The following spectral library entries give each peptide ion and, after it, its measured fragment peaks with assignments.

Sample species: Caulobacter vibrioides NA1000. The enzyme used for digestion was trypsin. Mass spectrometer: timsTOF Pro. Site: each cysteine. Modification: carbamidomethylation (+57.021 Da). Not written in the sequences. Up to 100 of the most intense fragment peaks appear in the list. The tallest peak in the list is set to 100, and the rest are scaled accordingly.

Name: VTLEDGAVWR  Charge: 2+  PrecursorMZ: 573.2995
(832.40 100) [y7]
(703.35 63) [y6]
(588.32 52) [y5]
(1145.58 52)
(945.48 50)
(814.38 27) [y7-H2O]
(1046.53 15) [y9]
(589.32 15)
(296.19 14)
(460.27 12) [y3]
(1127.59 10)
(629.30 10)
(945.48 10) [y8]
(742.37 8)
(942.46 7)
(361.20 6) [y2]
(945.52 6)
(927.47 6) [y8-H2O]
(625.31 5)
(455.73 5)
(243.13 5) [int LE]
(686.35 5)
(686.32 5) [y6-NH3]
(452.26 5)
(733.37 4)
(507.25 4)
(896.44 4)
(450.72 4)
(524.76 4)
(301.11 4)
(725.35 4)
(917.40 4)
(294.15 4)
(530.31 4)
(532.30 4)
(690.32 4)
(345.18 4)
(571.31 3)
(1008.97 3)
(358.16 3) [int LED]
(585.70 3)
(496.21 3)
(265.16 3)
(344.16 3)
(903.47 3)
(204.13 3)
(663.28 3)
(387.16 3)
(522.25 3)
(1057.53 3)
(558.28 3) [b5]
(283.09 3)
(487.31 3)
(529.24 3)
(814.41 3)
(327.14 3)
(641.33 3)
(905.48 3)
(460.18 3)
(637.63 3)
(209.06 3)
(444.25 3)
(249.13 3)
(364.20 3)
(487.23 2)
(272.14 2)
(746.38 2)
(623.85 2)
(1047.51 2)
(459.23 2)
(287.15 2)
(443.24 2) [y3-NH3]
(552.25 2)
(565.26 2)
(586.36 2)
(937.47 2)
(415.25 2)
(936.50 2)
(385.21 2)
(518.26 2)
(355.17 2)
(392.22 2)
(393.22 2)
(408.26 2)
(850.53 2)
(315.16 2)
(613.32 2)
(657.36 2)
(661.25 2)
(1000.47 2)
(1029.53 2)
(201.12 2)
(450.63 2)
(501.76 2)
(630.38 2)
(640.35 2)
(704.39 2)
(715.38 2)
(917.46 2)
(326.16 2)
Confidence: near certain